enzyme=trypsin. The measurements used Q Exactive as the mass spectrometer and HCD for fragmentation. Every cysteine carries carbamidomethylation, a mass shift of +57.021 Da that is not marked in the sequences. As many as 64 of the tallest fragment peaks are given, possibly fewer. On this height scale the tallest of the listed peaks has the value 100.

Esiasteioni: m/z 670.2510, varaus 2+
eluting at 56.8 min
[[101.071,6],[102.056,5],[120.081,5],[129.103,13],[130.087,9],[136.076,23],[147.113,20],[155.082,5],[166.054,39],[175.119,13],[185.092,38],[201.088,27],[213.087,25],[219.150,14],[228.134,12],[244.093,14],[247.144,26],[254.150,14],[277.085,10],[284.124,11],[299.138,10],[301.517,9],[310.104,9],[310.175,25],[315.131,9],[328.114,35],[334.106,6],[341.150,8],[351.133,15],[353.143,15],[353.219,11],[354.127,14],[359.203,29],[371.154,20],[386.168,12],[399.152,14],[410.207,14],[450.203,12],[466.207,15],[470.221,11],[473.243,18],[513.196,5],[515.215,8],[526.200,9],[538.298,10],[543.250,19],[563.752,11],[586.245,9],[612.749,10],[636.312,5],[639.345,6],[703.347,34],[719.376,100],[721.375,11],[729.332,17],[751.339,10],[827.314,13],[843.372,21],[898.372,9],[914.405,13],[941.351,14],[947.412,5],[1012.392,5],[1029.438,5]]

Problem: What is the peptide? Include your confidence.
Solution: DPDANWDS[Phospho]PSR
Confidence: 0.98

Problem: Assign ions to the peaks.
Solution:
a(2)	185.092
b(3)	328.114
y(3)	359.203
b(2)	213.087
y(7)-H3PO4	843.372
a(4)	371.154
y(5)-H3PO4	543.250
y(6)-H3PO4	729.332
b(4)	399.152
y(7)	941.351
y(1)	175.119
y(6)	827.314
y(8)-H3PO4	914.405
y(10)-H3PO4(2+)	563.752
internal PDA	284.124
y(10)(2+)	612.749
b(3)-H2O	310.104
y(4)	526.200
y(9)-H3PO4(2+)	515.215
y(8)	1012.392
b(5)	513.196
y(9)-H3PO4	1029.438

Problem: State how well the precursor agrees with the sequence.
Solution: Error -0.2 ppm vs. calculated m/z 670.2512.

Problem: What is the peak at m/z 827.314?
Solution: m/z 827.314 is identified as y(6), representing the last 6 residues (WDSPSR), charge 1+.

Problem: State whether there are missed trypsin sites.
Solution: No missed sites.